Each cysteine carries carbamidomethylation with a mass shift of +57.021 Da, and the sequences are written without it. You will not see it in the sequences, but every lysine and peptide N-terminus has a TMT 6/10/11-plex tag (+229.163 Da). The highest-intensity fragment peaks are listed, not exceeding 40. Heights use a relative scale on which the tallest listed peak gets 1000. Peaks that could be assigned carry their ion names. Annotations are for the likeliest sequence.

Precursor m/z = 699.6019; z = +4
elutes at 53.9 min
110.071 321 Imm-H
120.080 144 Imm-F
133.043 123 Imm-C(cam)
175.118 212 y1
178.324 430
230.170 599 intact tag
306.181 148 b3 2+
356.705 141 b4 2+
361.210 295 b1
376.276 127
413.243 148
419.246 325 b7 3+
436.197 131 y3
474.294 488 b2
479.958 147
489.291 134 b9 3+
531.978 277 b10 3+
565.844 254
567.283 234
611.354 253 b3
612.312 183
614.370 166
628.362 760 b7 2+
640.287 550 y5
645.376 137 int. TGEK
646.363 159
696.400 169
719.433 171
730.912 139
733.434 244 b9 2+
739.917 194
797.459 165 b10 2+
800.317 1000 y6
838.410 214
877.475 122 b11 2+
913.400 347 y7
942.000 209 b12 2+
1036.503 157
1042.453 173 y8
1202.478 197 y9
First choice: MIHTGEKPLQCEICGFTCR (99%)
Mass error: -0.3 ppm
Explained intensity: 72%
Bonds covered: 13 of 18
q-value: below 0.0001
Protein: E3 ubiquitin-protein ligase ZFP91 (ZFP91, Q96JP5)
Observed mass: 2794.378 Da

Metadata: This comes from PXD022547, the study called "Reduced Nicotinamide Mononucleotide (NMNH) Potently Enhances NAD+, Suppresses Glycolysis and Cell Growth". Source organism: Homo sapiens. Sample details: material: cultured cells. The proteins were cleaved with trypsin. Instrument: Orbitrap Fusion Lumos (fragmentation by HCD).